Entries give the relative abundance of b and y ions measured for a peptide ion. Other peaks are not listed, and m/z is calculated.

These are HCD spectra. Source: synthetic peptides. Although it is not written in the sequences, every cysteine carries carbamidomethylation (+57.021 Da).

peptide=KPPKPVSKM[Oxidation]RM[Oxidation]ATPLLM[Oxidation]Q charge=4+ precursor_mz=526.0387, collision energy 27
147.076: 44 (y1)
226.155: 8 (b2)
294.112: 19 (y2)
323.208: 2 (b3)
389.234: 2 (b10+++)
407.196: 2 (y3)
451.303: 2 (b4)
495.607: 7 (b13+++)
527.958: 12 (b14+++)
565.653: 100 (b15+++)
603.348: 100 (b16+++)
652.359: 27 (b17+++)
742.907: 3 (b13++)
847.976: 35 (b15++)
904.518: 15 (b16++)

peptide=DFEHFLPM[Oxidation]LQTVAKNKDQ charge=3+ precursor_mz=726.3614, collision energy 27
147.076: 78 (y1)
262.103: 18 (y2)
263.103: 12 (b2)
352.190: 8 (y6++)
390.198: 9 (y3)
392.145: 11 (b3)
401.725: 14 (y7++)
443.708: 18 (b7++)
452.248: 18 (y8++)
504.241: 17 (y4)
516.278: 13 (y9++)
517.226: 54 (b8++)
529.204: 29 (b4)
572.820: 9 (y10++)
573.768: 16 (b9++)
632.336: 27 (y5)
637.797: 15 (b10++)
676.273: 41 (b5)
694.864: 99 (y12++)
703.373: 71 (y6)
751.406: 40 (y13++)
789.357: 100 (b6)
802.442: 40 (y7)
824.940: 58 (y14++)
893.469: 22 (y15++)
903.489: 71 (y8)
958.490: 20 (b16++)
1016.004: 28 (b17++)
1031.525: 15 (y17++)
1031.548: 15 (y9)
1033.445: 38 (b8)
1144.632: 9 (y10)
1146.529: 22 (b9)
1274.587: 7 (b10)

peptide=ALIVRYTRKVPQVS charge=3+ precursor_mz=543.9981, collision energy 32
106.050: 11 (y1)
185.128: 15 (b2)
205.118: 13 (y2)
298.213: 2 (b3)
333.177: 1 (y3)
409.250: 1 (b7++)
430.230: 4 (y4)
487.301: 2 (b8++)
551.348: 8 (b9++)
553.382: 1 (b5)
600.882: 18 (b10++)
649.409: 5 (b11++)
666.891: 2 (y11++)
713.438: 100 (b12++)
723.433: 9 (y12++)
762.972: 9 (b13++)
779.975: 1 (y13++)

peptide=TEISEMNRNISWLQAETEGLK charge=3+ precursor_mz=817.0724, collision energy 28
147.113: 30 (y1)
231.098: 76 (b2)
317.218: 23 (y3)
344.182: 19 (b3)
676.351: 20 (y6)
731.343: 17 (b12++)
747.388: 41 (y7)
875.447: 53 (y8)
879.960: 29 (y15++)
887.433: 20 (b15++)
945.481: 27 (y16++)
988.531: 42 (y9)
1053.518: 100 (y18++)
1110.060: 49 (y19++)
1174.610: 30 (y10)
1188.568: 19 (b10)
1261.642: 35 (y11)

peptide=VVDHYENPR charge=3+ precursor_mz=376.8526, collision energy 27
136.589: 1 (y2++)
175.119: 5 (y1)
199.144: 5 (b2)
272.172: 14 (y2)
386.215: 15 (y3)
408.193: 83 (y6++)
451.230: 1 (b4)
465.707: 66 (y7++)
515.241: 100 (y8++)
678.321: 77 (y5)
743.336: 1 (b6)
815.379: 8 (y6)
930.406: 3 (y7)

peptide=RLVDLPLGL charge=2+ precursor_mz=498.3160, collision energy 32
132.102: 20 (y1)
189.123: 29 (y2)
270.192: 1 (b2)
299.190: 1 (b5++)
302.207: 1 (y3)
347.716: 7 (b6++)
369.261: 2 (b3)
399.260: 9 (y4)
432.769: 1 (b8++)
484.288: 42 (b4)
597.372: 100 (b5)
694.425: 2 (b6)
807.509: 37 (b7)
864.530: 23 (b8)

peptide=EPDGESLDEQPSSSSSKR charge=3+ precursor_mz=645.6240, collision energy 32
175.119: 13 (y1)
227.103: 5 (b2)
326.175: 5 (y6++)
342.130: 3 (b3)
390.246: 7 (y3)
399.151: 26 (b4)
418.217: 81 (y8++)
477.278: 9 (y4)
564.310: 17 (y5)
651.342: 23 (y6)
704.339: 3 (y13++)
738.374: 29 (y7)
835.427: 100 (y8)
843.337: 20 (b8)

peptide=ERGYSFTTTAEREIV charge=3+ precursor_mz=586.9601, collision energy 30
118.086: 33 (y1)
421.196: 10 (b7++)
516.314: 10 (y4)
593.268: 18 (b5)
645.357: 43 (y5)
716.394: 60 (y6)
740.336: 50 (b6)
764.855: 100 (b13++)
817.441: 62 (y7)
821.397: 54 (b14++)
841.384: 28 (b7)
918.489: 30 (y8)
942.432: 14 (b8)